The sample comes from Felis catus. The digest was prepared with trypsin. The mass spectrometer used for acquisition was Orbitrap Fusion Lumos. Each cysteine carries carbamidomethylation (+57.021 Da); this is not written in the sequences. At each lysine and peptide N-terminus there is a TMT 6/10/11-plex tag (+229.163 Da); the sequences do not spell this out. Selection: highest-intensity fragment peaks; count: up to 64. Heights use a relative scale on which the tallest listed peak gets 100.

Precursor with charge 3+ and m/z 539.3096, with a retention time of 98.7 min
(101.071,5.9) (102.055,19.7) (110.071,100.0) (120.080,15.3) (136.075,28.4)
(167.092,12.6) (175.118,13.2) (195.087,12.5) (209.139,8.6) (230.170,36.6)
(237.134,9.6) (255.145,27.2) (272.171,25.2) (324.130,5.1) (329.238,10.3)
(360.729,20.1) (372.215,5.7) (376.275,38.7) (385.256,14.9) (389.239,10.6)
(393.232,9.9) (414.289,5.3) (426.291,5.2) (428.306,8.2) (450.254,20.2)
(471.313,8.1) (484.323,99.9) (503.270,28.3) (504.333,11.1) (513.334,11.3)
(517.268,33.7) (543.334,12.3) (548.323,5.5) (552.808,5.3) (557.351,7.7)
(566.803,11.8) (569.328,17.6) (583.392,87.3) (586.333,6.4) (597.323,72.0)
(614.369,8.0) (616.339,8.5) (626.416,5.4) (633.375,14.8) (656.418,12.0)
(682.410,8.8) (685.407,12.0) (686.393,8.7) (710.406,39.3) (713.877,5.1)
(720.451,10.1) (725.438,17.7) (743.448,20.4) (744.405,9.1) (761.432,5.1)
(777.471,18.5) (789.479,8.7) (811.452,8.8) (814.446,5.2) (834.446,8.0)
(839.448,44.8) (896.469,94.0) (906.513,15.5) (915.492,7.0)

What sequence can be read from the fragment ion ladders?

For the precursor at m/z 539.3096 in charge state 3+, the neutral mass is 1614.907 Da.

In the y series, reading runs from the C-terminus and begins at water plus a proton (19.018):
y1 175.118: +156.100 = R
y2 272.171: +97.053 = P
y3 385.256: +113.085 = L/I
y4 484.323: +99.067 = V
y5 583.392: +99.069 = V
y6 720.451: +137.059 = H
y7 777.471: +57.020 = G
y8 906.513: +129.042 = E
From: last y ion; to: whole peptide (MH+); difference: 709.40 = a gap that this step does not resolve

b series read N-terminus first; origin at a proton (1.007):
b1 393.232: +392.225 = Y with the terminal +229.16
b2 450.254: +57.022 = G
b3 597.323: +147.069 = F
b4 710.406: +113.083 = L/I
b5 839.448: +129.042 = E
b6 896.469: +57.021 = G

Peptide matched to the spectrum: YGFIEGHVVIPR, computed mass 1614.909 Da. The ladders do not distinguish L from I.

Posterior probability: 99%
What each peak is:
- imm. H, 110.071
- y4, 484.323
- b6, 896.469
- y5, 583.392
- b3, 597.323
- b5, 839.448
- b4, 710.406
- tag ion, 230.170
- b7++, 517.268
- imm. Y, 136.075
- y2-NH3, 255.145
- y2, 272.171
- b2, 450.254
- y6++, 360.729
- imm. E, 102.055
- y7, 777.471
- a3, 569.328
- y8, 906.513
- imm. F, 120.080
- y3, 385.256
- y1, 175.118
- int. GH-CO, 167.092
- int. GH, 195.087
- b8++, 566.803
- y7++, 389.239
- y6, 720.451
- b1, 393.232
- int. HV, 237.134
- a5, 811.452
- a4, 682.410
- int. HV-CO, 209.139
- b9++, 616.339
- int. EGH, 324.130